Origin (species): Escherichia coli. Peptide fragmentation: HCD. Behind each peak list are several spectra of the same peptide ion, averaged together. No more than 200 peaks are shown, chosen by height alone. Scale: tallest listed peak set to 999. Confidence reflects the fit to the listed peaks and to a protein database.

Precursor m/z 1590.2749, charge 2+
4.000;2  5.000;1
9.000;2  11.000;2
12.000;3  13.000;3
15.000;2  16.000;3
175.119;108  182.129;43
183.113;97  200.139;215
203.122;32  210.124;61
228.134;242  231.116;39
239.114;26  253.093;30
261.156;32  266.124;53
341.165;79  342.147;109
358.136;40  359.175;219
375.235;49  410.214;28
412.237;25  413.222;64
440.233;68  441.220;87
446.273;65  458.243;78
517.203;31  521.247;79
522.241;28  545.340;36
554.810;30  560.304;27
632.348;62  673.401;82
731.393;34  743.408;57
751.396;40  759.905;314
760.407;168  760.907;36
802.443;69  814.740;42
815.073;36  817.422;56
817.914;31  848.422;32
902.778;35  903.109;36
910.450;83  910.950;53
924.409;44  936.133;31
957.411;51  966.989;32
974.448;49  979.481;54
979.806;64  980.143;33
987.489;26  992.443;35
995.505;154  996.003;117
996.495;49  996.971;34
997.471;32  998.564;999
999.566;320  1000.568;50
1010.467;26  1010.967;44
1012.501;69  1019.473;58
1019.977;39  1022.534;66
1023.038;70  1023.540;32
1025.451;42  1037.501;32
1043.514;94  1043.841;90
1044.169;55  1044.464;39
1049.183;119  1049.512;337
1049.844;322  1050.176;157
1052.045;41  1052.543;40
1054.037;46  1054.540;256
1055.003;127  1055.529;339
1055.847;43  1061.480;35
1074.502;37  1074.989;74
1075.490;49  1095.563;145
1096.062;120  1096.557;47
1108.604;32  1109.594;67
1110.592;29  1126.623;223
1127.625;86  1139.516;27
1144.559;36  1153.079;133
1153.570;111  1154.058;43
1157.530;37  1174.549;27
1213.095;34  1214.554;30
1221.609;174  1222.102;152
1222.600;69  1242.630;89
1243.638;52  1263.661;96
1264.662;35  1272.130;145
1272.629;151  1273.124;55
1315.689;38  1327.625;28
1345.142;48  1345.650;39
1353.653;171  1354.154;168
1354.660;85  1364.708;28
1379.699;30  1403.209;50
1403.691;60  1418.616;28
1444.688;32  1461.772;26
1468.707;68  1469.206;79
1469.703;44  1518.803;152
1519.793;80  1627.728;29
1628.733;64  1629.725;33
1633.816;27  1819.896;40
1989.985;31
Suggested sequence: QVMVYTH[+15.9949]DSIGLGEDGPTHQPVEQVASLR
ID confidence: 0.85
Other candidates: QVM[+15.9949]VYTHDSIGLGEDGPTHQPVEQVASLR (0.10)
Elemental formula: C136H215N39O47S
Calculated monoisotopic mass: 3178.5353 Da
Bonds covered: 20 of 28
Source protein: Transketolase 1 (tktA, P27302)
Residues: 455-483
Order not shown by the fragments: Q1-V2, Y5-H7, G13-E14, P17-H19, P21-V22, S27-L28
Fragment matches (top candidate): y9 at 998.56 | y9 13C at 999.57 | y14^2 at 759.91 | b2 at 228.13 | y10 at 1126.62 | b3 at 359.18 | a2 at 200.14 | y14^2 13C at 760.41 | y19^2 at 995.51 | y14 at 1518.80 | y21^2 at 1095.56 | y22^2 at 1153.08 | y21^2 13C at 1096.06 | y19^2 13C at 996.00 | y22^2 13C at 1153.57 | b3-17 at 342.15 | y1 at 175.12 | b4-17 at 441.22 | y10 13C at 1127.63 | y17^2 at 910.45 | y6 at 673.40 | y14 13C at 1519.79 | b3-18 at 341.17 | b4 at 458.24 | y7 at 802.44 | b4-18 at 440.23 | y10-17 at 1109.59 | y4 at 446.27 | b2-18 at 210.12 | y15^2 at 817.42 | internal HQ at 266.12 | y17^2 13C at 910.95 | y9 13C2 at 1000.57 | y3 at 375.24 | y19^2 13C2 at 996.50 | y21^2 13C2 at 1096.56 | y22^2 13C2 at 1154.06 | y20^2 at 1052.05 | y14-17^2 at 751.40 | y20^2 13C at 1052.54 | y17 at 1819.90 | internal VM at 231.12 | y14^2 13C2 at 760.91 | y22-17^2 at 1144.56 | y5 at 545.34 | internal VM-28 at 203.12 | y18^2 at 966.99 | y10-18 at 1108.60 | y19 at 1989.99 | y15^2 13C at 817.91 | y10-17 13C at 1110.59 | y13 at 1461.77 | internal TH at 239.11